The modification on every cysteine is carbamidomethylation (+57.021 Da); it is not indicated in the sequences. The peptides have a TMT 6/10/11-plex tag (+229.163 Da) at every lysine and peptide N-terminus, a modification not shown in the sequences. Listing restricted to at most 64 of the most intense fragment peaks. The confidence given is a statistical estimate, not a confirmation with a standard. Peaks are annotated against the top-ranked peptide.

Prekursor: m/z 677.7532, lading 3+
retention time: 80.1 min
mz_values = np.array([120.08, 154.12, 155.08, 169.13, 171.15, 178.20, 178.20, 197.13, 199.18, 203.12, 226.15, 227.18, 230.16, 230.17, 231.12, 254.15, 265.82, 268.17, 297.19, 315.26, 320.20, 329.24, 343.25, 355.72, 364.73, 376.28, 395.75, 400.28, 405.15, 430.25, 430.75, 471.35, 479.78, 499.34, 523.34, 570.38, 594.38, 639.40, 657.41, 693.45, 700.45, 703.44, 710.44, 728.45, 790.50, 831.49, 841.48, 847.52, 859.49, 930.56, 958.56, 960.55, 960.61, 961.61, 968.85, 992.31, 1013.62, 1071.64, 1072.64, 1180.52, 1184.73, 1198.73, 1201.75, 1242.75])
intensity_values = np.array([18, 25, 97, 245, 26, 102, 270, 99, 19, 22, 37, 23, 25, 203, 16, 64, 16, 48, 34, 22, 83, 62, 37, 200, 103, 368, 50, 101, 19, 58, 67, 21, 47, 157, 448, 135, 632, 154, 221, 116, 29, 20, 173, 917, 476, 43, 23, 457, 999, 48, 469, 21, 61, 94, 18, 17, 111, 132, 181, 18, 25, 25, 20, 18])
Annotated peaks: 376.28 is y1 +K, 523.34 is y2 +F, 594.38 is y3 +A, 693.45 is y4 +V, 790.50 is y5 +P, 395.75 is y5++, 847.52 is y6 +G, 960.61 is y7 +L, 329.24 is b1 +V, 400.28 is b2 +A, 499.34 is b3 +V, 570.38 is b4 +A, 657.41 is b5 +S, 728.45 is b6 +A, 859.49 is b7 +M, 958.56 is b8 +V, 1071.64 is b9 +L, 1184.73 is b10 +L, 639.40 is b5-H2O, 710.44 is b6-H2O, 841.48 is b7-H2O, 471.35 is a3, 700.45 is a6, 831.49 is a7, 930.56 is a8, 155.08 is internal-GP, 169.13 is internal-PV-CO, 197.13 is internal-PV, 199.18 is internal-LL-CO, 203.12 is internal-MV-CO, 227.18 is internal-LL, 231.12 is internal-MV, 254.15 is internal-GPV, 268.17 is internal-LGP, 120.08 is immonium F, 230.17 is whole tag
Call: VAVASAMVLLGPVAFK
Probability correct: 0.99
Modifications: only the fixed ones; Theoretical neutral mass: 2030.2368 Da; Order taken from the database: none

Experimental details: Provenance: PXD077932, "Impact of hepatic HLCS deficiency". Sample: Mus musculus. Conditions of this sample: run type: fraction series; material: liver; genotype: Hlcs floxed; time: 24 h fasted; tmt mix: eGFP-injected control and iCre-injected Hlcs liver knockout; fraction: 22. The protein sample was treated with trypsin for digestion. Fragmentation: HCD; instrument: Orbitrap Fusion Lumos.